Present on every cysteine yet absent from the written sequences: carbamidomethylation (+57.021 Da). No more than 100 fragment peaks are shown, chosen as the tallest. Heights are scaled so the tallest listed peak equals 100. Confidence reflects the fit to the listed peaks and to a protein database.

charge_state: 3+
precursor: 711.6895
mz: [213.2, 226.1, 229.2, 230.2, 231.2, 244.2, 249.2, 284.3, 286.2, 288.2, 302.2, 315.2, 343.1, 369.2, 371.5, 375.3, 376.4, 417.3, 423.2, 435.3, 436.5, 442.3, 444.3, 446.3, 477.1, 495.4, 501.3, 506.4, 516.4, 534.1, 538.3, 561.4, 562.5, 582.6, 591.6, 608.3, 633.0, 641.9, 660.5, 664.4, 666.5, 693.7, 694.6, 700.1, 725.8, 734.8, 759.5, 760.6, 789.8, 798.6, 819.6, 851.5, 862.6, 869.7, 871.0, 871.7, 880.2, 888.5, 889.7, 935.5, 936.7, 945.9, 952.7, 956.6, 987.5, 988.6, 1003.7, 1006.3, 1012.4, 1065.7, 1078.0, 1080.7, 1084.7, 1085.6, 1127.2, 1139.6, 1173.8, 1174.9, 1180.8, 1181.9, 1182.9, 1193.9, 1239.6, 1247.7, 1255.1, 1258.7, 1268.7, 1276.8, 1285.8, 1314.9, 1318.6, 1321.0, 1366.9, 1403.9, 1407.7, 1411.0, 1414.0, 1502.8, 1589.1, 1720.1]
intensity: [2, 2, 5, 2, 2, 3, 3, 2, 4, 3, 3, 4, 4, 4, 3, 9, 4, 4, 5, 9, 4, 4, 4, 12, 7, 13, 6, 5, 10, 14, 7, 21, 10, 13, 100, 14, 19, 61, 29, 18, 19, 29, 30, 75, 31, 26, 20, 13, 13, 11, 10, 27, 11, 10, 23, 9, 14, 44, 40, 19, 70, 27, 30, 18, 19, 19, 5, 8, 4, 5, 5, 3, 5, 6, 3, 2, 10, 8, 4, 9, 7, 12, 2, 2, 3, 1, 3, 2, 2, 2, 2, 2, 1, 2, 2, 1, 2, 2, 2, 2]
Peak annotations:
495.4 → y4
869.7 → y7 +FNI
956.6 → y8 +S
1084.7 → y9 +Q
1181.9 → y10 +P
591.6 → y10(2+)
641.9 → y11(2+) +T
1411.0 → y12 +Q
734.8 → y13(2+) +G
798.6 → y14(2+) +Q
880.2 → y15(2+) +Y
945.9 → y16(2+) +M
244.2 → b2 +NE
375.3 → b3 +M
538.3 → b4 +Y
666.5 → b5 +Q
851.5 → b7 +GQ
952.7 → b8 +T
633.0 → b11(2+) +PQS
534.1 → y9-18(2+)
582.6 → y10-18(2+)
725.8 → y13-18(2+)
789.8 → y14-18(2+)
936.7 → y16-18(2+)
935.5 → b8-17
516.4 → b9-18(2+)
1182.9 → y10 iso1
Potential peptides:
- NEMYQGQTPQSFNINLLK[Label:13C(6)15N(2)] | 99%
Modifications: a heavy SILAC label on K18
Chemical formula: C87[13C]6H145N23[15N]2O30S
Error: +0.7 ppm
Share of listed intensity explained: 47%
Backbone bonds with an ion: 11 of 17
Measured neutral mass: 2132.047 Da
Residues whose order the peaks leave open: N1-E2, F12-I14, N15-K18

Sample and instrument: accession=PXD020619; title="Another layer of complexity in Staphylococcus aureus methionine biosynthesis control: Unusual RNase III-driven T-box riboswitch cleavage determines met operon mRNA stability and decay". The sample comes from Staphylococcus aureus subsp. aureus str. Newman. The sample: strain: Newman; material: cells; medium: chemically defined medium without methionine; treatment: methionine addition after methionine deprivation; dose: 10 mM methionine. Enzyme used for proteolysis: trypsin. MS2 resolution: low (0.5 m/z tolerance).